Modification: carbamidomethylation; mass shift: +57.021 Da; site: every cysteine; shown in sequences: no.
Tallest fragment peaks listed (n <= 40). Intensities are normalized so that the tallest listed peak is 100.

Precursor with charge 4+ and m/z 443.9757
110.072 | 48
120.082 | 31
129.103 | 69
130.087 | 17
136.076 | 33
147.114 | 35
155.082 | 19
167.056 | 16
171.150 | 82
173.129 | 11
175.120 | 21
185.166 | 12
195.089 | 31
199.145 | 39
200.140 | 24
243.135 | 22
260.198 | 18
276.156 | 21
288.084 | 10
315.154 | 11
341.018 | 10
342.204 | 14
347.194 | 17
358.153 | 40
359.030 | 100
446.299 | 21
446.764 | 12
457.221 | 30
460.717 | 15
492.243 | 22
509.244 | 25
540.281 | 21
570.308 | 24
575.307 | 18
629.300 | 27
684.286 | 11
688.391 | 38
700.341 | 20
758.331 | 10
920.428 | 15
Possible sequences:
* GHYVLVSPGYAHTSER: secure, 99%
Mods: none
Calculated monoisotopic mass: 1771.8642 Da
Mass error: +5.4 ppm
From protein: Lanosterol 14-alpha demethylase (ERG11, P10613)
Species: Candida albicans
Measured neutral mass: 1771.874 Da
Residues whose order the peaks leave open: G1-H2, V6-S7, G9-Y10, T13-E15
Labelled peaks: y1+ at 175.120 | y4+ at 492.243 | y5+ at 629.300 | y5++ at 315.154 | y6+ at 700.341 | y8+ at 920.428 | y8++ at 460.717 | y9++ at 509.244 | b2+ at 195.089 | b3+ at 358.153 | b4+ at 457.221 | b5+ at 570.308 | imm. H at 110.072 | imm. Y at 136.076

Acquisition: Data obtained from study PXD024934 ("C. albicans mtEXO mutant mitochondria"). organism=Candida albicans. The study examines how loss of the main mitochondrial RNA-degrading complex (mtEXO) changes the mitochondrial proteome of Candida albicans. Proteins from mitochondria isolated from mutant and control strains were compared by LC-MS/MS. The sample: material: isolated mitochondria; extract: FASP trypsin digest. The protease here was trypsin. How were the spectra acquired? On LTQ Orbitrap Elite, using HCD.